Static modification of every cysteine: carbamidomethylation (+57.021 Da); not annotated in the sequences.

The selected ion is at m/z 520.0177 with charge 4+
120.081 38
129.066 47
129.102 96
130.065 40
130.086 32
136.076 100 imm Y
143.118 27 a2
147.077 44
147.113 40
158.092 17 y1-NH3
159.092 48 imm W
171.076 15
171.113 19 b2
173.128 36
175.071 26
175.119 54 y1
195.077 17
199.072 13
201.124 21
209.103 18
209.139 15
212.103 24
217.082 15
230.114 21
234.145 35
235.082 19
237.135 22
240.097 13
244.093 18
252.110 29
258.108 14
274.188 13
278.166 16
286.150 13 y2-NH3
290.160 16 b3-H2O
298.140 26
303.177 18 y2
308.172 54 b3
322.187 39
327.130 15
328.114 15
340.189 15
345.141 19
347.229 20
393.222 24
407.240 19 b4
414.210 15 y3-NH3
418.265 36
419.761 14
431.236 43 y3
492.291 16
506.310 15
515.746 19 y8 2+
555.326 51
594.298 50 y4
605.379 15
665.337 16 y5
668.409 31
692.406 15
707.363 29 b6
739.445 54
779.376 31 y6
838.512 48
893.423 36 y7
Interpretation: AVHVNWLINHNNAYQQR (confident, 99%)
Modifications: none; Monoisotopic mass: 2076.0402 Da; Precursor error: +0.7 ppm; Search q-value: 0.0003; Precursor neutral mass: 2076.042 Da; Order not fixed by the main ion series: A1-V2, N5-W6, L7-N9

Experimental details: Cleavage enzyme: trypsin. Instrument of acquisition: Q Exactive.